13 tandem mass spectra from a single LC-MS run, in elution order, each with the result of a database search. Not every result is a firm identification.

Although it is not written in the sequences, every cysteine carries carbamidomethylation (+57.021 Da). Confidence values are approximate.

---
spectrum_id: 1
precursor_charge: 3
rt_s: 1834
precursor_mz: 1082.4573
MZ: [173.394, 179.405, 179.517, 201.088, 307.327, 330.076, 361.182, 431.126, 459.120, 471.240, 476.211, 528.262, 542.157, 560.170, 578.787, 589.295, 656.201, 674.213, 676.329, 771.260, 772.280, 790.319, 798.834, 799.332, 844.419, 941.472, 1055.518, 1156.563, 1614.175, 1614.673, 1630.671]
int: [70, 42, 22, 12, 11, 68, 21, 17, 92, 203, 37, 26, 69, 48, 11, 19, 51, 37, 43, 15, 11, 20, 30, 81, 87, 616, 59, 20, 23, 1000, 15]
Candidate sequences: none found
Precursor neutral mass: 3244.350 Da

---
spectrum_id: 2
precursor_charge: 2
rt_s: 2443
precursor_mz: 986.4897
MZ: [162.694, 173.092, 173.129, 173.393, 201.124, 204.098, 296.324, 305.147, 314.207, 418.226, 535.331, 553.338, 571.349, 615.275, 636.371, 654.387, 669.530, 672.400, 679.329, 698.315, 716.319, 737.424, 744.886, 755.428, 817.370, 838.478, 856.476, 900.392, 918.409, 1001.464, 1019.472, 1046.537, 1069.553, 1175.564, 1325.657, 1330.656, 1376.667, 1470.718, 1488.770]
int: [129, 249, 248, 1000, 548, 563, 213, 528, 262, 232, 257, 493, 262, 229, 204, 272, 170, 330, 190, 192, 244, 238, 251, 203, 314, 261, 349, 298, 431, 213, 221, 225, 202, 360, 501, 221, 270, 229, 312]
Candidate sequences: no peptide assigned
Precursor neutral mass: 1970.965 Da

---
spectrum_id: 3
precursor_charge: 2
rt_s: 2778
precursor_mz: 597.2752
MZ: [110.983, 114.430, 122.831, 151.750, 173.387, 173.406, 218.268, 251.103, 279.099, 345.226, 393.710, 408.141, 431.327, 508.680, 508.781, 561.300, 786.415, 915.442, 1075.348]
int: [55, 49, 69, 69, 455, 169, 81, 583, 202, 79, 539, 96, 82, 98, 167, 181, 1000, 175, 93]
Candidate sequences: not identified
Precursor neutral mass: 1192.536 Da

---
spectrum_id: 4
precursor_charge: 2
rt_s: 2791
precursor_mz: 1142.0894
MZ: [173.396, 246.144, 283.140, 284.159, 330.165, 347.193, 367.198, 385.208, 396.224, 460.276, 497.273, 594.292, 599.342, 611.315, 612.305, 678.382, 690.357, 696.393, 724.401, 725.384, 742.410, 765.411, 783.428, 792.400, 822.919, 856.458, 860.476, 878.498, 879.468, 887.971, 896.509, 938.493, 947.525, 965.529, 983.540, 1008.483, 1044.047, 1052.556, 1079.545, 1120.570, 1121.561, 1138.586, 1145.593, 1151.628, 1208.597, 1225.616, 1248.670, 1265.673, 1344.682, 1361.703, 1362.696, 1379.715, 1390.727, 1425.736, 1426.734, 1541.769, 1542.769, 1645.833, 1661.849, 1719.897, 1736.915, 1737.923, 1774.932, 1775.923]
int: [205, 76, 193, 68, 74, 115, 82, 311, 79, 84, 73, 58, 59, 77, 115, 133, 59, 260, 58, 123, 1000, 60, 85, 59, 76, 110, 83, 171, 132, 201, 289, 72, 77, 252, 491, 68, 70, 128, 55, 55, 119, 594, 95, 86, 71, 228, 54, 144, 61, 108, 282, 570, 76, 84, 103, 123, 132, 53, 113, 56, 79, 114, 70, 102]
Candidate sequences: unknown
Precursor neutral mass: 2282.164 Da

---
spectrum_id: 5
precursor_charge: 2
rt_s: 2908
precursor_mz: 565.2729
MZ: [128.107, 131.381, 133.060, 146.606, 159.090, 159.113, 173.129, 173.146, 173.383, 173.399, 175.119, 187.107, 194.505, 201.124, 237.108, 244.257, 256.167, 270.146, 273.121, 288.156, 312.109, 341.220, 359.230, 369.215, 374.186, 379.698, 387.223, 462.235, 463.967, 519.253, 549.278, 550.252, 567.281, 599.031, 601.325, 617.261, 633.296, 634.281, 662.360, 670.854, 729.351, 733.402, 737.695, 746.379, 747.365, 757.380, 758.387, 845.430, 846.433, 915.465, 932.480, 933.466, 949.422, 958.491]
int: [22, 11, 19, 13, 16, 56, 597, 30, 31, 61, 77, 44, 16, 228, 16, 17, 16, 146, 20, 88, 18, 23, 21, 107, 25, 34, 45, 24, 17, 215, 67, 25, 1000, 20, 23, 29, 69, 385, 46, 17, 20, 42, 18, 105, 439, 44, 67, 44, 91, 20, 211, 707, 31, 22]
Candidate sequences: unassigned
Precursor neutral mass: 1128.531 Da

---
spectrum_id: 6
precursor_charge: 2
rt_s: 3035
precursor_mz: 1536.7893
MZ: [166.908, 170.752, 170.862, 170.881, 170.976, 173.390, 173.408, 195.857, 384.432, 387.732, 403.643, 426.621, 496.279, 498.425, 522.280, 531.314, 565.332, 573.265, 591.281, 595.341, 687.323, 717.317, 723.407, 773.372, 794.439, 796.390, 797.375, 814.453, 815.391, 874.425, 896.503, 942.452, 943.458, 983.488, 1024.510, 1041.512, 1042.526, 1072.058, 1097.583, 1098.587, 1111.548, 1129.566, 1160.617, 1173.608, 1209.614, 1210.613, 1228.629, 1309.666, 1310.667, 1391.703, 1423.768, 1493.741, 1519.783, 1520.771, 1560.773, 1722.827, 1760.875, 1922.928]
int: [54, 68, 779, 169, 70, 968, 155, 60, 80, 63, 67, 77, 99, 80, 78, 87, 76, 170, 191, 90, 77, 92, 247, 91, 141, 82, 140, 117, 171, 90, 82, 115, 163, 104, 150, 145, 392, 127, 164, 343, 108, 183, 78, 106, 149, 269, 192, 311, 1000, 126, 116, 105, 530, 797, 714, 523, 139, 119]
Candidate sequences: unidentified
Precursor neutral mass: 3071.564 Da

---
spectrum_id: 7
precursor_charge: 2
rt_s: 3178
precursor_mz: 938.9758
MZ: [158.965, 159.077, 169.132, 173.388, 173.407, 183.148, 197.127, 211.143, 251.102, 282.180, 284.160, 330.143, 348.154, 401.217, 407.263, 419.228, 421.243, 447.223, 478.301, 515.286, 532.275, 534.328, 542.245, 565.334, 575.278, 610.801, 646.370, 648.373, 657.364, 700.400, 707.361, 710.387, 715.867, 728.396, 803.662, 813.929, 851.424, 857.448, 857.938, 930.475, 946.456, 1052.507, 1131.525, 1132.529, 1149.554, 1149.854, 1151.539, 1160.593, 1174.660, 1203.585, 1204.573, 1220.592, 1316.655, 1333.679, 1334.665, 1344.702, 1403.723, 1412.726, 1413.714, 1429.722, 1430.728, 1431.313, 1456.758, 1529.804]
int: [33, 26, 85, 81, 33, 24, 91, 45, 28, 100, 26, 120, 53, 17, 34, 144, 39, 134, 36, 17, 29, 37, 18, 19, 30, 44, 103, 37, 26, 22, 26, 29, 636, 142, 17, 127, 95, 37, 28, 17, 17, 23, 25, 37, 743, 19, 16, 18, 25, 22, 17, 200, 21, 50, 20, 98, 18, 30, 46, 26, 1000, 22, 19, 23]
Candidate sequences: not identified
Precursor neutral mass: 1875.937 Da

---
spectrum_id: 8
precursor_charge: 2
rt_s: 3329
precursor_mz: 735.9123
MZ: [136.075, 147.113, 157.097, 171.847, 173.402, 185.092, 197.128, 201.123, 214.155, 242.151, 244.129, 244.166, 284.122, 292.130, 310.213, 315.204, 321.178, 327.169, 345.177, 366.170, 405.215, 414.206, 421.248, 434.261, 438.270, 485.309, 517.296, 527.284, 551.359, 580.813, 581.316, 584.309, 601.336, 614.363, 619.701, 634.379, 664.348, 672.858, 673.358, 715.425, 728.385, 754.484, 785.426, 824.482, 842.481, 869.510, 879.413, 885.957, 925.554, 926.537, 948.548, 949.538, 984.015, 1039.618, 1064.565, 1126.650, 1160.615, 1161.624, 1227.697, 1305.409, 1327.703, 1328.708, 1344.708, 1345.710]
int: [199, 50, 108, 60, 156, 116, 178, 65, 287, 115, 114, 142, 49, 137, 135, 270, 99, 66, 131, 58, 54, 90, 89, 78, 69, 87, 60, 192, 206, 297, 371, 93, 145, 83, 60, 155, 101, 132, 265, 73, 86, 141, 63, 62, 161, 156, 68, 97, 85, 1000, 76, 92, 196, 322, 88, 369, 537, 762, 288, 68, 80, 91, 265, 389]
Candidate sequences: no confident match
Precursor neutral mass: 1469.810 Da

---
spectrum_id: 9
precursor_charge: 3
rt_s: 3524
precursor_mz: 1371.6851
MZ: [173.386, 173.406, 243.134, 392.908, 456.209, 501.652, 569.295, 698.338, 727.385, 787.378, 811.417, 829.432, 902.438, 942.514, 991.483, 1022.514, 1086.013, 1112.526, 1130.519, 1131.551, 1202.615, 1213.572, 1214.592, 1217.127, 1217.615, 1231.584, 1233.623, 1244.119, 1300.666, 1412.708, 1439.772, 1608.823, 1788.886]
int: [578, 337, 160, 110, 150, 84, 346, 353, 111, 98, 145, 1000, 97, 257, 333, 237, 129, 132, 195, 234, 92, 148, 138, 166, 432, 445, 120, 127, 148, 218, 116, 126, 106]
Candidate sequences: no peptide assigned
Precursor neutral mass: 4112.033 Da

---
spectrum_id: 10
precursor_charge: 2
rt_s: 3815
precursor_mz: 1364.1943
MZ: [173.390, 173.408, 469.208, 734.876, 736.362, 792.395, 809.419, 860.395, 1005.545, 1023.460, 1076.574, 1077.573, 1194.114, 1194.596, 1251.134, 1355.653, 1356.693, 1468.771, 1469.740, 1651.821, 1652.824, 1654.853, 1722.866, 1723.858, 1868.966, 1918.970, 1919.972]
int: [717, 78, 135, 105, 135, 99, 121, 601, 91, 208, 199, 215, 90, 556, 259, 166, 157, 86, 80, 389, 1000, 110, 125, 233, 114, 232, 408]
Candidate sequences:
1. VQIPEQNPVAPSIFALYPGAEAMER (60%)
Precursor neutral mass: 2726.374 Da
Peak labels: 469.208 is int. PEQN, 792.395 is b7-NH3, 809.419 is b7, 860.395 is y8, 1005.545 is b9, 1023.460 is y9, 1076.574 is b10, 1077.573 is b10 isotope, 1651.821 is y15, 1722.866 is y16, 1723.858 is y16 isotope, 1918.970 is y18, 1919.972 is y18 isotope

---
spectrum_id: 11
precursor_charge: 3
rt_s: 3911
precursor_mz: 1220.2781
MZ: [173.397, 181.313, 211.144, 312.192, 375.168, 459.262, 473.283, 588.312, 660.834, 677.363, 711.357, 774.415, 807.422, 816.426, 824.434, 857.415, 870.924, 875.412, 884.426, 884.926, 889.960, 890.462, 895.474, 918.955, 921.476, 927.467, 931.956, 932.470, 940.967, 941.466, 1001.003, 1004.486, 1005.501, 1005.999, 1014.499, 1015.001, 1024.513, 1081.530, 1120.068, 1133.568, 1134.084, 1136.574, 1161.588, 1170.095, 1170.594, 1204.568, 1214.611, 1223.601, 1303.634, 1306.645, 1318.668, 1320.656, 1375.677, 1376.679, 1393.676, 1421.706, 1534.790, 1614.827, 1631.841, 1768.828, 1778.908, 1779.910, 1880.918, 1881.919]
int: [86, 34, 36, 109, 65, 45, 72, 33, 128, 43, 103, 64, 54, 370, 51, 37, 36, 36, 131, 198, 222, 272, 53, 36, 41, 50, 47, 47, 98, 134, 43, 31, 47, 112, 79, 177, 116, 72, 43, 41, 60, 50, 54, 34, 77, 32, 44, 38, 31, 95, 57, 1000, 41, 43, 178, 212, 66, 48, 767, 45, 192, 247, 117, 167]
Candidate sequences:
1. VKGGTAYFAEGPGASPNYIFPLTPSTNFSVDNLAR (99%)
Monoisotopic mass: 3657.8104 Da | Matched intensity: 91% | Protein match: Periplasmic oligopeptide-binding protein (oppA, A0A0D8FXN5) | Protein positions: 54-88 | Species: Ferrimicrobium acidiphilum | Precursor neutral mass: 3657.812 Da
Peak labels: 211.144 is b2-NH3, 312.192 is int. PLT, 375.168 is int. PNY, 459.262 is int. FPLT, 473.283 is y4, 588.312 is y5, 660.834 is y12²⁺, 677.363 is b7, 711.357 is y13²⁺, 774.415 is y7, 807.422 is y15-H2O²⁺, 816.426 is y15²⁺, 824.434 is b8, 875.412 is b18-H2O²⁺, 884.426 is b18²⁺, 884.926 is b18²⁺ isotope, 889.960 is y16²⁺, 890.462 is y16²⁺ isotope, 895.474 is b9, 921.476 is y8, 931.956 is b19-H2O²⁺, 940.967 is b19²⁺, 941.466 is b19²⁺ isotope, 1005.501 is b20-H2O²⁺, 1005.999 is b20-H2O²⁺ isotope, 1014.499 is b20²⁺, 1015.001 is b20²⁺ isotope, 1024.513 is b10, 1081.530 is b11, 1136.574 is y10, 1161.588 is b23-NH3²⁺, 1170.095 is b23²⁺, 1170.594 is b23²⁺ isotope, 1214.611 is p-NH3³⁺, 1223.601 is y11, 1303.634 is y12-NH3, 1306.645 is b14, 1320.656 is y12, 1375.677 is b15-H2O, 1376.679 is b15-H2O isotope, 1393.676 is b15, 1421.706 is y13, 1534.790 is y14, 1614.827 is y15-NH3, 1631.841 is y15, 1778.908 is y16, 1779.910 is y16 isotope, 1880.918 is b19, 1881.919 is b19 isotope

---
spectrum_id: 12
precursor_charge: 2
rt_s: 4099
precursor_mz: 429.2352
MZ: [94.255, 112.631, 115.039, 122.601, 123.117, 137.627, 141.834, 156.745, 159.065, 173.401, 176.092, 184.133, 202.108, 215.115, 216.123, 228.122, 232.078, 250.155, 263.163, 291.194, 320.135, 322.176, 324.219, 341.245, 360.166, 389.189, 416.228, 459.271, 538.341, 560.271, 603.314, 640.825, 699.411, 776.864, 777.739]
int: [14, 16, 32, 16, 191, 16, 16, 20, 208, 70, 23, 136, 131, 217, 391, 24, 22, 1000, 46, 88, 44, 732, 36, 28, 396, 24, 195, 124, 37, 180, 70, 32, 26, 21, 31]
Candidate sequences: none found
Precursor neutral mass: 856.456 Da

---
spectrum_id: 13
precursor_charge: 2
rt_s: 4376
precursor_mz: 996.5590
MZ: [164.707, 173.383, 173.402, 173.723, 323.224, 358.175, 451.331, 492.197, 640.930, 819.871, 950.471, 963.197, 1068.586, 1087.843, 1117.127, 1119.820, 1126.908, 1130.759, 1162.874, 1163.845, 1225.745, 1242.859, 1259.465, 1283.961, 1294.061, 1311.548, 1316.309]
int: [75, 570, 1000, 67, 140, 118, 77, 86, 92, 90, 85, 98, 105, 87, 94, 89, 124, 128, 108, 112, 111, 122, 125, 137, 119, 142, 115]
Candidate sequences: none found
Precursor neutral mass: 1991.103 Da

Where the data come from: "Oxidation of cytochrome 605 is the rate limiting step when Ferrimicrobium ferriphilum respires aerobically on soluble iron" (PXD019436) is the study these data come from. The sample material stems from Ferrimicrobium acidiphilum DSM 19497. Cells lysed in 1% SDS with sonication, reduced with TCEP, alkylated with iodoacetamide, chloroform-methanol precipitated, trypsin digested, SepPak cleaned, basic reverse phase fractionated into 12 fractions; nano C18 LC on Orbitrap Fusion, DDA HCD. Recorded for this sample: run type: fraction series; strain: DSM 19497; material: cells; fraction: basic reverse phase fraction 01. Proteins were subjected to digestion with trypsin. The spectra come from Orbitrap Fusion, and fragmentation was by HCD.